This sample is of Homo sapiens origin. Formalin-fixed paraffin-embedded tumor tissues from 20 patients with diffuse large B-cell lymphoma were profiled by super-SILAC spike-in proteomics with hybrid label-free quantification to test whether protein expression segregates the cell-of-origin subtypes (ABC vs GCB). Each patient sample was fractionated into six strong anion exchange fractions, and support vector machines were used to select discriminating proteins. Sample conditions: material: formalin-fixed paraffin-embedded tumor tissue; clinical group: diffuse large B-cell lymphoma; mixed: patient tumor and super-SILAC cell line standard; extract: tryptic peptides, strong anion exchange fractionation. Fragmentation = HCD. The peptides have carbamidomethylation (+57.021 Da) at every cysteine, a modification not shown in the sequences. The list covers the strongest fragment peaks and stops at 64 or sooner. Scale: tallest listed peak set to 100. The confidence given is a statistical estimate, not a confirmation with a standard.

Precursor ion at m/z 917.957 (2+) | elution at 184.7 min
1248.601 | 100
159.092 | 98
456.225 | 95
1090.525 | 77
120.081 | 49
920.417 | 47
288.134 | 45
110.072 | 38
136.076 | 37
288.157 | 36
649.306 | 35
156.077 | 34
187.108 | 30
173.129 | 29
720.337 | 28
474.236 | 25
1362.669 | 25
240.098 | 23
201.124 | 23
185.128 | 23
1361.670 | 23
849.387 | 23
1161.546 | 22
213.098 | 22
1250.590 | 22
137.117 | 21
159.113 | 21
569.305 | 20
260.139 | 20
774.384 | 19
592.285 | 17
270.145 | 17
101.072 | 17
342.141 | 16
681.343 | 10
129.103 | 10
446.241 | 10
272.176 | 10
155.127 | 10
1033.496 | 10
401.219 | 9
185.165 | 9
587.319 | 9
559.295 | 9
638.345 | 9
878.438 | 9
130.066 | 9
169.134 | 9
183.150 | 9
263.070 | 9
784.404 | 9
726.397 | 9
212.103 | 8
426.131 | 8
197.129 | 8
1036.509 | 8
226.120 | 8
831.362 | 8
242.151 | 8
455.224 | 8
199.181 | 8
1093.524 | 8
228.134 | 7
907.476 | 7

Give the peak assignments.
- y(13), 1248.601
- imm(W), 159.092
- b(4)-H2O, 456.225
- y(11), 1090.525
- y(9), 920.417
- TW internal, 288.134
- imm(H), 110.072
- b(3), 288.157
- y(6), 649.306
- y(1), 156.077
- b(2), 187.108
- VT-CO internal, 173.129
- y(7), 720.337
- b(4), 474.236
- b(14)-H2O, 1362.669
- VT internal, 201.124
- LA internal, 185.128
- y(14), 1361.670
- y(8), 849.387
- y(2), 213.098
- a(2), 159.113
- b(5)-H2O, 569.305
- TW-CO internal, 260.139
- y(15)(2+), 774.384
- y(5), 592.285
- b(3)-H2O, 270.145
- y(3), 342.141
- y(14)(2+), 681.343
- a(4), 446.241
- y(10), 1033.496
- TWI internal, 401.219
- b(5), 587.319
- b(8)-H2O, 784.404
- y(8)-H2O, 831.362
- AGL internal, 242.151
- y(4), 455.224

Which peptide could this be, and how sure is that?
SVTWISAGLAEAGHLEGH - 0.99